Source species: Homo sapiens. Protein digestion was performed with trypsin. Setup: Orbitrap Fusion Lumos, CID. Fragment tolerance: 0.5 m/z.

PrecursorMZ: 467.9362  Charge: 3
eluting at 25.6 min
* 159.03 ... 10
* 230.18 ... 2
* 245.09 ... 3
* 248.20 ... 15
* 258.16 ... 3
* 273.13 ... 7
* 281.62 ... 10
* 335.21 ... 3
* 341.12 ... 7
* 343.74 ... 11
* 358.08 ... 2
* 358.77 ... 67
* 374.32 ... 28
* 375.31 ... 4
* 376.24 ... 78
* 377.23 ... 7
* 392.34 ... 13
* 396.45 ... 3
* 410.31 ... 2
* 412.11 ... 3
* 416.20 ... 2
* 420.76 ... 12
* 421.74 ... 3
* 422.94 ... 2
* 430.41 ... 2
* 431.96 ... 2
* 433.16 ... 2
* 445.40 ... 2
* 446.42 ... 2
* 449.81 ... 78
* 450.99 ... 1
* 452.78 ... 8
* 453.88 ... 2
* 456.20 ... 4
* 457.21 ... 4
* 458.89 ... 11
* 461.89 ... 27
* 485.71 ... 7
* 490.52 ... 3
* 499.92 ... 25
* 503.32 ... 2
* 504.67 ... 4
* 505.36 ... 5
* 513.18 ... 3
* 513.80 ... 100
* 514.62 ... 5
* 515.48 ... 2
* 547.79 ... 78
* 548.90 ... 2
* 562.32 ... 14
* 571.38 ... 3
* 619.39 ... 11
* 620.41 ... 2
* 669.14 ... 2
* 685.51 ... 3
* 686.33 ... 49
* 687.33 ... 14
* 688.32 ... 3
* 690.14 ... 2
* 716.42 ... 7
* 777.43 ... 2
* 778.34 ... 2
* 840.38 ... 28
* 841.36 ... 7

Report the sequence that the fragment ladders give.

The 3+ precursor ion, m/z 467.9362, has neutral mass 1400.787 Da.

y series, C-terminal residue first, counted from water plus a proton (19.018):
y1 376.24: +357.22 = K(+229.16)
y2 562.32: +186.08 = W
y3 619.39: +57.07 = G
y4 716.42: +97.03 = P
Whole peptide (MH+) minus the last y ion: 685.37 = possibly K(+229.16) + V, after taking off the terminal +229.16

Reading the b ions from the N-terminus, with a proton (1.007) as the start:
b2 457.21: +456.20 = possibly A + R, or L/I + N, or Q + V, after taking off the terminal +229.16
b3 571.38: +114.17 = N
b4 686.33: +114.95 = D
b6 840.38: +154.05 = possibly G + P
Taking water and the last b ion from MH+ leaves 543.40 = possibly K(+229.16) + W

Combined: (456.20 Da)NDPGWK(+229.16). These steps give only the mass of each gap.

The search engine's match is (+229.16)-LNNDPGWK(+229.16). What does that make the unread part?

456.20 = (+229.16)-LN (calculated 456.290)
Calculated mass 1400.782 Da; observed 1400.787 Da.

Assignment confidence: 0.99
Peaks accounted for: y1 at 376.24 | y2 at 562.32 | y2^2 at 281.62 | y3 at 619.39 | y4 at 716.42 | y4^2 at 358.77 | b2 at 457.21 | b3 at 571.38 | b4 at 686.33 | b4^2 at 343.74 | b5^2 at 392.34 | b6 at 840.38 | b6^2 at 420.76 | b7^2 at 513.80 | precursor-H2O^3 at 461.89 | immonium W at 159.03 | y1+i at 377.23 | y3+i at 620.41 | b4+i at 687.33 | b6+i at 841.36